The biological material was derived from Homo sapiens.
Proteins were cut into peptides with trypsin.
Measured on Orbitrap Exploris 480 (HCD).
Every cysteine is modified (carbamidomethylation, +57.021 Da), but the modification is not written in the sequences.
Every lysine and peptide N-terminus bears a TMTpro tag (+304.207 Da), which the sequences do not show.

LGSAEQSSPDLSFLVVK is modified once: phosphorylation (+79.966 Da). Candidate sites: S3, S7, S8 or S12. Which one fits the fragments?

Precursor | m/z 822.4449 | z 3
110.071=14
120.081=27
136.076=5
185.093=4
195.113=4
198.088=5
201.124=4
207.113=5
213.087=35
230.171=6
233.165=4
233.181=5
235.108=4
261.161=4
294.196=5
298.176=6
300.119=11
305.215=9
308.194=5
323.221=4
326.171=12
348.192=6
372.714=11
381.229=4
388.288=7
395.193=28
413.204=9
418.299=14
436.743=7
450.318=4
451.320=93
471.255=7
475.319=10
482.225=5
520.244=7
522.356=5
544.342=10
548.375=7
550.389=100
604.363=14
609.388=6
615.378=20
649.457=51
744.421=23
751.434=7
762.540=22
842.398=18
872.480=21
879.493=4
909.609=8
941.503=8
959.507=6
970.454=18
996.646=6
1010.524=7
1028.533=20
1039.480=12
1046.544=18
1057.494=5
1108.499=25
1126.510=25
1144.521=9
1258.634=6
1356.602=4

The modification is located at S3, i.e. LGS[+79.9663]AEQSSPDLSFLVVK. The signal assigned to b5 at 842.398 and b6 at 970.454 is compatible with S3 and not with S7. Fits S3, not S8: b5 at 842.398, b6 at 970.454 and b7 at 1057.494. What is seen for b5 at 842.398, b6 at 970.454 and b8 at 1144.521 fits S3 and does not fit S12.

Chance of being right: 99%
Assigned peaks: 120.081 -> Imm-F, 185.093 -> internal SP, 201.124 -> internal LS, 207.113 -> internal SF-CO, 213.087 -> internal PD, 233.165 -> internal FL-CO, 235.108 -> internal SF, 261.161 -> internal FL, 300.119 -> internal SPD, 305.215 -> whole tag, 326.171 -> internal PDL, 348.192 -> internal LSF, 413.204 -> internal SPDL, 418.299 -> b1, 451.320 -> y1, 475.319 -> b2, 544.342 -> b3-H3PO4, 550.389 -> y2, 604.363 -> y8-NH3(2+), 615.378 -> b4-H3PO4, 649.457 -> y3, 744.421 -> b5-H3PO4, 762.540 -> y4, 842.398 -> b5, 872.480 -> b6-H3PO4, 909.609 -> y5, 959.507 -> b7-H3PO4, 970.454 -> b6, 996.646 -> y6, 1039.480 -> b7-H2O, 1046.544 -> b8-H3PO4, 1057.494 -> b7, 1126.510 -> b8-H2O, 1144.521 -> b8, 1258.634 -> b10-H3PO4, 1356.602 -> b10